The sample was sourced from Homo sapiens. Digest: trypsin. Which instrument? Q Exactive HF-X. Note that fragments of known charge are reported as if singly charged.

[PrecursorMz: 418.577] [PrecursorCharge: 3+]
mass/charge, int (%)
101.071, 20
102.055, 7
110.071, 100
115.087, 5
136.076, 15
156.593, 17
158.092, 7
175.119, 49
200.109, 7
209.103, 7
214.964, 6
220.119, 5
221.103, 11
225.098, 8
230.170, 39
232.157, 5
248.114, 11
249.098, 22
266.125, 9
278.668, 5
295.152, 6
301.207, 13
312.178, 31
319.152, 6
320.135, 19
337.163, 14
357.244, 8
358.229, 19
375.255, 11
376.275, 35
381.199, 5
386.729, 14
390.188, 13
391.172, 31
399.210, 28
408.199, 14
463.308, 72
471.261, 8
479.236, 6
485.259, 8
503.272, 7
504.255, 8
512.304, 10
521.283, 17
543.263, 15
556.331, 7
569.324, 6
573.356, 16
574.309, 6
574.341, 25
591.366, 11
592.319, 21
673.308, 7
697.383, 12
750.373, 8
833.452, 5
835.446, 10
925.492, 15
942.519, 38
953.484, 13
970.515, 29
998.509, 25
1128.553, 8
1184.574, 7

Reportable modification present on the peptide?
Yes: a TMT 6/10/11-plex tag on K10.

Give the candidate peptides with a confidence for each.
QHAALAAQSK[TMT6plex] (99%)

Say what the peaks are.
101.071,a1
110.071,H immonium
209.103,int. HA
230.170,cleaved tag
232.157,y2(2+)
248.114,b2-H2O
249.098,b2-NH3
266.125,b2
319.152,b3-H2O
320.135,b3-NH3
337.163,b3
376.275,y1
390.188,b4-H2O
391.172,b4-NH3
408.199,b4
463.308,y2
503.272,b5-H2O
504.255,b5-NH3
521.283,b5
573.356,y3-H2O
574.309,b6-H2O
574.341,y3-NH3
591.366,y3
592.319,b6